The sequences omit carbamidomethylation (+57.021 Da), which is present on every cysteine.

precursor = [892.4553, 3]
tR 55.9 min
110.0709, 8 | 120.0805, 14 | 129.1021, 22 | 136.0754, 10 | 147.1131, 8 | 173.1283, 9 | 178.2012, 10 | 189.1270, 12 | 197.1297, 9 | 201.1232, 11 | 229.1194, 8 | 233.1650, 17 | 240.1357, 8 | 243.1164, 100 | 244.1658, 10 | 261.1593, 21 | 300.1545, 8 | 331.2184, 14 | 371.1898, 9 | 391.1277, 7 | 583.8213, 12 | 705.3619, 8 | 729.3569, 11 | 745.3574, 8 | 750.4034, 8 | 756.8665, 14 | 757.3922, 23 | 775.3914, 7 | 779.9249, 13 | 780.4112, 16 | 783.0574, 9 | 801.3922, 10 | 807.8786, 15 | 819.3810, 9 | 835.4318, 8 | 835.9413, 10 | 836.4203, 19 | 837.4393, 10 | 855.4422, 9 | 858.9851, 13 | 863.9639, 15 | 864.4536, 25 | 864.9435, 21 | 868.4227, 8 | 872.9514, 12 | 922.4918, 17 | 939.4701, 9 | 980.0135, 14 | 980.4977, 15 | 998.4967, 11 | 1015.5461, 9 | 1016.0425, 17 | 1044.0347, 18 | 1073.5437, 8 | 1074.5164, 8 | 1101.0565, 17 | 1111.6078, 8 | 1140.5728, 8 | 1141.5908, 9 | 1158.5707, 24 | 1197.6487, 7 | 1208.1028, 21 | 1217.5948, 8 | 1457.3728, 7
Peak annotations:
| m/z | ion |
|---|---|
| 1197.6487 | y9 |
| 779.9249 | y12^2+ +FLT |
| 837.4393 | y13^2+ +D |
| 872.9514 | y14^2+ +A |
| 922.4918 | y15^2+ +V |
| 980.0135 | y16^2+ +D |
| 1044.0347 | y18^2+ +GA |
| 1101.0565 | y19^2+ +N |
| 1158.5707 | y20^2+ +D |
| 1208.1028 | y21^2+ +V |
| 261.1593 | b2 +LF |
| 233.1650 | a2 |
| 120.0805 | imm(F) |
| 136.0754 | imm(Y) |
First choice: LFVDNGADVADFLTYGRLQELYR 0.90
Formula: C122H183N31O37; Theoretical neutral mass: 2674.3391 Da; Precursor error: +1.9 ppm; Intensity explained: 25%; Precursor neutral mass: 2674.344 Da; Order not fixed by the main ion series: L1-F2, G6-A7, F12-T14, Y15-R23

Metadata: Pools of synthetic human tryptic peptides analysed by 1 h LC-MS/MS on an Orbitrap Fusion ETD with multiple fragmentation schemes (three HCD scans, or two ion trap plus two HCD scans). Sample conditions: run type: standard. Fragmentation used: HCD. Source: synthetic peptides.